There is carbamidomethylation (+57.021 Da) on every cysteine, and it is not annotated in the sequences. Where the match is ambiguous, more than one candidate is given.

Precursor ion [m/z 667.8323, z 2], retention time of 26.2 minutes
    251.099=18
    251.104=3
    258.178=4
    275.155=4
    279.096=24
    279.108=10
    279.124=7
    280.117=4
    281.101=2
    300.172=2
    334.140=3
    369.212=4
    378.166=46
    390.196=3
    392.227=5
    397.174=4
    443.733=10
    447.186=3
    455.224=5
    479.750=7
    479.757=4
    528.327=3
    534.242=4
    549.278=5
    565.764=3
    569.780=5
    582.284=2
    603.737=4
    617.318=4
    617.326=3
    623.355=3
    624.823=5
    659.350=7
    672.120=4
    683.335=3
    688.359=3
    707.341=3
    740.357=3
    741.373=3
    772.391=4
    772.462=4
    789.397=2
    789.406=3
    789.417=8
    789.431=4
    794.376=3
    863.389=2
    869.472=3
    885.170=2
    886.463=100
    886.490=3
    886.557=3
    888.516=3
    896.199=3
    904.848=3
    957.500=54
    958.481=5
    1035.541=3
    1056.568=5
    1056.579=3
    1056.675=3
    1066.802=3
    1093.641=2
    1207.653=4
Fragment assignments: 390.196 y3 | 617.326 y5 | 688.359 y6 | 789.406 y7 | 886.463 y8 | 443.733 y8²⁺ | 957.500 y9 | 1056.568 y10 | 279.096 b2 | 378.166 b3 | 772.391 y7-NH3 | 251.104 a2 | 369.212 int VAPT
Putative IDs:
- DYVAPTANLDQK [99%]
Calculated monoisotopic mass: 1333.6514 Da
Intensity explained: 56%
Bond coverage: 7 of 11
Measured neutral mass: 1333.650 Da
Order taken from the database: D1-Y2, N8-L9, D10-K12

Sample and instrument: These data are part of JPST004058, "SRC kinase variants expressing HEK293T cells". The biological source of the sample is Homo sapiens. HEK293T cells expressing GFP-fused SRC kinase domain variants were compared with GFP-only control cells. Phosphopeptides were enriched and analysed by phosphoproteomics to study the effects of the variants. Enzymatic digestion was performed using trypsin.